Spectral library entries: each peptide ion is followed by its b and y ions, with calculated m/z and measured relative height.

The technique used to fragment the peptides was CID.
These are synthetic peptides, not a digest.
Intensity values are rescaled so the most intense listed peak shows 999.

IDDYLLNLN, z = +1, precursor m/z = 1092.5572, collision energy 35
473.272 | 40 "y4"
507.209 | 40 "b4"
586.356 | 20 "y5"
620.293 | 180 "b5"
733.377 | 220 "b6"
749.419 | 10 "y6"
847.420 | 400 "b7"
960.504 | 999 "b8"
979.473 | 20 "y8"

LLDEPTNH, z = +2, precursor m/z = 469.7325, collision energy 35
156.077 | 10 "y1"
227.175 | 310 "b2"
270.120 | 30 "y2"
342.202 | 110 "b3"
356.648 | 20 "y6++"
371.167 | 20 "y3"
413.190 | 40 "y7++"
597.263 | 100 "y5"
712.290 | 999 "y6"
825.374 | 40 "y7"

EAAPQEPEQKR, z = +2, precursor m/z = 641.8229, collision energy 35
431.272 | 40 "y3"
497.235 | 10 "b5"
506.265 | 999 "y8++"
541.783 | 230 "y9++"
577.302 | 70 "y10++"
626.278 | 30 "b6"
657.368 | 280 "y5"
786.410 | 90 "y6"
914.469 | 20 "y7"
1011.522 | 100 "y8"

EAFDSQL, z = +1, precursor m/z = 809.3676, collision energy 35
260.160 | 20 "y2"
347.193 | 50 "y3"
348.155 | 20 "b3"
462.219 | 80 "y4"
463.182 | 120 "b4"
550.214 | 190 "b5"
609.288 | 310 "y5"
678.273 | 999 "b6"
680.325 | 20 "y6"

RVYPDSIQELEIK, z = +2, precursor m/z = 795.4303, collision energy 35
256.177 | 10 "b2"
260.197 | 190 "y2"
389.239 | 40 "y3"
416.222 | 10 "b7++"
419.240 | 140 "b3"
480.251 | 30 "b8++"
502.324 | 170 "y4"
516.293 | 20 "b4"
544.772 | 190 "b9++"
586.314 | 20 "y10++"
601.314 | 130 "b10++"
631.320 | 669 "b5"
665.836 | 140 "b11++"
718.352 | 100 "b6"
722.378 | 40 "b12++"
759.425 | 90 "y6"
831.436 | 280 "b7"
872.509 | 30 "y7"
959.541 | 719 "y8"
1088.537 | 599 "b9"
1171.620 | 110 "y10"
1201.621 | 270 "b10"
1330.664 | 999 "b11"
1334.684 | 30 "y11"
1443.748 | 410 "b12"

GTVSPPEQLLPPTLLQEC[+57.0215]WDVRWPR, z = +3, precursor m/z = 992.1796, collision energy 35
909.468 | 71 "b9"
976.994 | 999 "y15++"
1022.552 | 143 "b10"
1033.536 | 428 "y16++"
1090.078 | 357 "y17++"
1154.107 | 143 "y18++"
1267.155 | 500 "y20++"
1315.681 | 928 "y21++"
1359.197 | 143 "y22++"

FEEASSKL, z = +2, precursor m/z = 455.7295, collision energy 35
132.102 | 20 "y1"
260.197 | 30 "y2"
277.118 | 589 "b2"
347.229 | 60 "y3"
390.182 | 190 "b7++"
406.161 | 150 "b3"
434.261 | 200 "y4"
477.198 | 80 "b4"
505.298 | 250 "y5"
564.230 | 30 "b5"
634.341 | 999 "y6"
651.262 | 50 "b6"
763.383 | 80 "y7"
779.357 | 180 "b7"

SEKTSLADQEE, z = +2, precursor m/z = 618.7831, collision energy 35
217.082 | 50 "b2"
277.103 | 150 "y2"
345.177 | 90 "b3"
405.162 | 140 "y3"
416.706 | 30 "b8++"
446.225 | 100 "b4"
480.735 | 120 "b9++"
510.746 | 60 "y9++"
520.189 | 559 "y4"
533.257 | 170 "b5"
545.257 | 569 "b10++"
575.267 | 80 "y10++"
591.226 | 519 "y5"
646.341 | 629 "b6"
704.310 | 170 "y6"
717.378 | 999 "b7"
791.342 | 130 "y7"
832.405 | 460 "b8"
892.389 | 240 "y8"
960.463 | 420 "b9"
1020.484 | 230 "y9"
1089.506 | 290 "b10"

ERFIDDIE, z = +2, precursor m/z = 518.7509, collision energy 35
148.060 | 60 "y1"
261.145 | 60 "y2"
286.151 | 40 "b2"
376.171 | 30 "y3"
388.682 | 30 "b6++"
433.219 | 30 "b3"
445.224 | 310 "b7++"
454.230 | 10 "y7++"
491.198 | 180 "y4"
546.303 | 90 "b4"
604.282 | 20 "y5"
661.330 | 110 "b5"
751.351 | 70 "y6"
776.357 | 220 "b6"
889.441 | 999 "b7"

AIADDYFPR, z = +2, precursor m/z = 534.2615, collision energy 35
175.119 | 20 "y1"
185.128 | 170 "b2"
256.166 | 50 "b3"
272.172 | 180 "y2"
371.193 | 50 "b4"
419.240 | 160 "y3"
442.201 | 110 "y7++"
486.219 | 70 "b5"
498.743 | 90 "y8++"
582.303 | 100 "y4"
649.283 | 80 "b6"
697.330 | 80 "y5"
796.351 | 130 "b7"
812.357 | 210 "y6"
883.394 | 999 "y7"
893.404 | 20 "b8"

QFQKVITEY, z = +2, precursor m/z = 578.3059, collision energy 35
182.081 | 291 "y1"
276.134 | 42 "b2"
311.124 | 125 "y2"
404.193 | 42 "b3"
412.171 | 666 "y3"
487.769 | 999 "b8++"
514.277 | 42 "y8++"
525.255 | 166 "y4"
532.288 | 83 "b4"
624.324 | 83 "y5"
631.356 | 83 "b5"
744.440 | 375 "b6"
752.419 | 125 "y6"
845.488 | 208 "b7"
880.477 | 125 "y7"
974.531 | 500 "b8"

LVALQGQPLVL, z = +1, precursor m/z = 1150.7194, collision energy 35
441.307 | 50 "y4"
525.340 | 30 "b5"
569.366 | 20 "y5"
582.361 | 60 "b6"
626.387 | 20 "y6"
710.420 | 380 "b7"
754.446 | 30 "y7"
807.472 | 80 "b8"
867.530 | 60 "y8"
920.556 | 190 "b9"
938.567 | 60 "y9"
1019.625 | 999 "b10"
1037.635 | 20 "y10"